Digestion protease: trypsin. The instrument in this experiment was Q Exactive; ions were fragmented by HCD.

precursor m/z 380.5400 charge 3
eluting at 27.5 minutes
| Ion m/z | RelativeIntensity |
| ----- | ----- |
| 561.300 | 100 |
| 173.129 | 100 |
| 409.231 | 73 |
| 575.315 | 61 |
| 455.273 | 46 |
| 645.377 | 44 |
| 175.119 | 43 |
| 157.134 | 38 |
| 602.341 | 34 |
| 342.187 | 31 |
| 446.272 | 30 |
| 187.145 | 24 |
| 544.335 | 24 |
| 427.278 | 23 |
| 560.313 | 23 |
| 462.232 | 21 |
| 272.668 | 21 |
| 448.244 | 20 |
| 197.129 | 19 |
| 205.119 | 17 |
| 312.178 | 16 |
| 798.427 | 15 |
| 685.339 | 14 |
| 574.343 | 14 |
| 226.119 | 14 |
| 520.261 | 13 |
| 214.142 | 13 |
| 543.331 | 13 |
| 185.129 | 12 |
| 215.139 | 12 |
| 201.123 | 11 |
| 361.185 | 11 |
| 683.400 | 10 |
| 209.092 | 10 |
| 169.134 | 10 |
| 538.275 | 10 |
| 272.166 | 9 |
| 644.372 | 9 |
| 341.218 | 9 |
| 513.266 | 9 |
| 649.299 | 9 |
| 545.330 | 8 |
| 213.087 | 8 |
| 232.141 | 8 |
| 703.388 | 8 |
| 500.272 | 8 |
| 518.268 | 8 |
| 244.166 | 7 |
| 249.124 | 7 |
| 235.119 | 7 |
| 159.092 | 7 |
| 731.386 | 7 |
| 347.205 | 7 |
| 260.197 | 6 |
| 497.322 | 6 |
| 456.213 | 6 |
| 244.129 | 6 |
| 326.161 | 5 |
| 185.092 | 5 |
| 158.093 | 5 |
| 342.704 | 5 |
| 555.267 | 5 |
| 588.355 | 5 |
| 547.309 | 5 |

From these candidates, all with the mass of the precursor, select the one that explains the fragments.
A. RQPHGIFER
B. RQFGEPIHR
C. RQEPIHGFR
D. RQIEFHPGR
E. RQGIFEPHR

RQGIFEPHR, option E.

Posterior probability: 99%
Interpreted peaks:
158.093  y1-NH3+
175.119  y1+
205.119  y3++
312.178  y2+
342.187  b3+
409.231  y3+
427.278  a4+
455.273  b4+
520.261  y4-H2O+
538.275  y4+
574.343  a5+
602.341  b5+
685.339  y5+
703.388  a6+
731.386  b6+
798.427  y6+